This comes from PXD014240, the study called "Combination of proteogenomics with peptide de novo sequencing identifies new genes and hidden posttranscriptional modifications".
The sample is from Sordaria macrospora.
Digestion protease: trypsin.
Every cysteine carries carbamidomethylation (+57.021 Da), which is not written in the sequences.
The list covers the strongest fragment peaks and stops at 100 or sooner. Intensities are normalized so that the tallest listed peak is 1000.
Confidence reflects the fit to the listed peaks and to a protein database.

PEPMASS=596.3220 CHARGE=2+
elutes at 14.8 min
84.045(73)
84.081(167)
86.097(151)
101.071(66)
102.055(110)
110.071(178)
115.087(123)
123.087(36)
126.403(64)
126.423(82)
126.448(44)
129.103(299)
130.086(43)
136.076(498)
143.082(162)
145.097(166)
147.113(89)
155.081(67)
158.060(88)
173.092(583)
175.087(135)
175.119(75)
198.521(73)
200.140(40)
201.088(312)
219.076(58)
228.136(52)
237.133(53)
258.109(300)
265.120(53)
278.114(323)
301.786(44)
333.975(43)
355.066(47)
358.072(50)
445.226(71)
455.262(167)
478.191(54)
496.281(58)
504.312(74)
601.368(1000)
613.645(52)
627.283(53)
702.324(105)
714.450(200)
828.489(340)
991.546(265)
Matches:
- AEYNLPTAGKK (0.99)
PTMs: none
Monoisotopic mass: 1190.6295 Da
Mass error: -0.1 ppm
From protein: Glutamate synthase [NADH] (SMACR_02431, A0A8S8ZNE8)
Location: 1572-1582
Neutral mass: 1190.629 Da
What each peak is: immonium E-H2O at 84.045 | immonium K-NH3 at 84.081 | immonium L/I at 86.097 | immonium E at 102.055 | y1-H2O at 129.103 | y1-NH3 at 130.086 | immonium Y at 136.076 | y1 at 147.113 | a2 at 173.092 | int NL-CO at 200.140 | b2 at 201.088 | int NL at 228.136 | int YN at 278.114 | int PTAGK at 455.262 | b4 at 478.191 | y9²⁺ at 496.281 | y5 at 504.312 | y6 at 601.368 | y7 at 714.450 | y8 at 828.489 | y9 at 991.546